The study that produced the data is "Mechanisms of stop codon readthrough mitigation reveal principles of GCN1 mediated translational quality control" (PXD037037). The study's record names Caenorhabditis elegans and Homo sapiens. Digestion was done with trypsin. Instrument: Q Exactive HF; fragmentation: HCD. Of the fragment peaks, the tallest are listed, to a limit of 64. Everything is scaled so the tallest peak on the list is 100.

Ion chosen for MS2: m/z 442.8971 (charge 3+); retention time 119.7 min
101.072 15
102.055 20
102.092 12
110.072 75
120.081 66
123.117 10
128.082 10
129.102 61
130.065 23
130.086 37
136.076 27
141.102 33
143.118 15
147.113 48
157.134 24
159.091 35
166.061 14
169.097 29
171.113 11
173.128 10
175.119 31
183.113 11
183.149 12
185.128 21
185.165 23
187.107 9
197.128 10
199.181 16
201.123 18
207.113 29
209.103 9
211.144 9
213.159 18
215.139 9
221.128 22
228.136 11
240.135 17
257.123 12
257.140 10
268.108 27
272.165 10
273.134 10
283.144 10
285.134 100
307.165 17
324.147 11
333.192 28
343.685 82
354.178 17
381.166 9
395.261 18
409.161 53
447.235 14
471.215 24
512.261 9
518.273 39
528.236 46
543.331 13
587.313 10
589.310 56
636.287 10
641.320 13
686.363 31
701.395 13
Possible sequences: {"FHWGIPAANWK": "very strong"}
Modifications: none
Monoisotopic mass: 1325.6669 Da
Backbone bonds with an ion: 9 of 10
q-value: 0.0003
Protein's organism: Caenorhabditis elegans
Precursor neutral mass: 1325.669 Da
Explained peaks: {"y1": 147.113, "y2": 333.192, "y3": 447.235, "y4": 518.273, "y5": 589.310, "y6": 686.363, "y6++": 343.685, "b2": 285.134, "b3": 471.215, "b4": 528.236, "b5": 641.320, "y1-H2O": 129.102, "y1-NH3": 130.086, "a2": 257.140, "internal PA-CO": 141.102, "internal GI-CO": 143.118, "internal PA": 169.097, "internal GI": 171.113, "internal IP-CO": 183.149, "internal IP": 211.144, "internal PAA": 240.135, "internal AAN": 257.123, "internal HW": 324.147, "internal PAAN": 354.178, "internal HWG": 381.166, "imm H": 110.072, "imm F": 120.081, "imm W": 159.091}